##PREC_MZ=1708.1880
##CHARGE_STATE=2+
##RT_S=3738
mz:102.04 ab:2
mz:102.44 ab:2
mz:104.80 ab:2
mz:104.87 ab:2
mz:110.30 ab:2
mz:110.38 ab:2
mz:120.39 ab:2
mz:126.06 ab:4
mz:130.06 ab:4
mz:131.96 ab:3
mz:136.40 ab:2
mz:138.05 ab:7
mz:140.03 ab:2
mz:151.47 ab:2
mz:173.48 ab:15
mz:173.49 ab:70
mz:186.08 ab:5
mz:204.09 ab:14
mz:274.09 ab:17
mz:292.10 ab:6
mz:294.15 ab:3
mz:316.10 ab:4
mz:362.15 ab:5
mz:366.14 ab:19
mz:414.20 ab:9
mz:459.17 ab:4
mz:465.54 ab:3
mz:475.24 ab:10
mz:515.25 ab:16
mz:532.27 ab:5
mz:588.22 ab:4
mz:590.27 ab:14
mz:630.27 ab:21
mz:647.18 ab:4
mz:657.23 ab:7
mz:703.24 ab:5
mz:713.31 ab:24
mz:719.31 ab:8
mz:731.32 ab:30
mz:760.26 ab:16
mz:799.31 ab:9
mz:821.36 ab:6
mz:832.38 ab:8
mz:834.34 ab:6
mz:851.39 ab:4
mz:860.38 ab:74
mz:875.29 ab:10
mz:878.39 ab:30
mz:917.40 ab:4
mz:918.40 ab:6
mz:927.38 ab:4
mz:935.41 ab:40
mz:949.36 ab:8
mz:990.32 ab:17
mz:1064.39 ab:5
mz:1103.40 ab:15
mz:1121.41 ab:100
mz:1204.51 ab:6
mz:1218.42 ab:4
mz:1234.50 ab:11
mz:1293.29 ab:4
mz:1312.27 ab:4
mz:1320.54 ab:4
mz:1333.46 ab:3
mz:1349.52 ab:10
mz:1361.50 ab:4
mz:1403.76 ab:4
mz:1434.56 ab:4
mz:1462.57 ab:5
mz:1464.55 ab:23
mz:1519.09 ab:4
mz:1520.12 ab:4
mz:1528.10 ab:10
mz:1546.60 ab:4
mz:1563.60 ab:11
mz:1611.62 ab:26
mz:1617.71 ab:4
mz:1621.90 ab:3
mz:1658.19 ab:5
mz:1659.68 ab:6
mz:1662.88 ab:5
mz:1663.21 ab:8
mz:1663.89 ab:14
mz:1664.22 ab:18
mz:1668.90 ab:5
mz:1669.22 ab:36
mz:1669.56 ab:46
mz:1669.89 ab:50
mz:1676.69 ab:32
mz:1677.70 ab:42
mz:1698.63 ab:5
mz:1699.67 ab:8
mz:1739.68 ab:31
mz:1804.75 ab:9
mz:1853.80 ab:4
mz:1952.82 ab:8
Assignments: y3 +DDI (362.15), y4 +I (475.24), y5 +D (590.27), y6 +E (719.31), y7 +D (834.34), y8 +D (949.36), y9 +D (1064.39), y10 +G (1121.41), y11 +I (1234.50), y12 +D (1349.52), y13 +D (1464.55), y14 +F (1611.62), y15 +Q (1739.68), b3 +(cam)-INE (414.20), b4 +T (515.25), b5 +D (630.27), b6 +T (731.32), b7 +F (878.39), b8 +G (935.41), b11 +PGD (1204.51), b13 +DD (1434.56), b14 +E (1563.60), b15 +I (1676.69), b16 +Q (1804.75), y10-H2O (1103.40), b6-H2O (713.31), b7-H2O (860.38), b8-H2O (917.40), b15-NH3 (1659.68), precursor-NH3++ (1699.67), int DIDD (459.17), b15 iso1 (1677.70)
Top candidate: (cam)-INETDTFGPGDDDEIQFDDIGDDDEDIDDI
P(correct): 70%
Close rivals: anything else [30%]

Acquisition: Organism(s): Homo sapiens. The study maps GalNAc-type O-glycosylation and glycosaminoglycan (GAG) attachment sites on neuronal proteins. These runs analyse GAG-glycopeptides from the secretome of wild-type SH-SY5Y neuroblastoma cells, used to identify GAG attachment sites, for example on Chromogranin A. The sample: strain: SH-SY5Y; material: conditioned culture medium (secretome); genotype: wild type; medium: serum-free RPMI. Digest: trypsin. Measured on Orbitrap Fusion (HCD).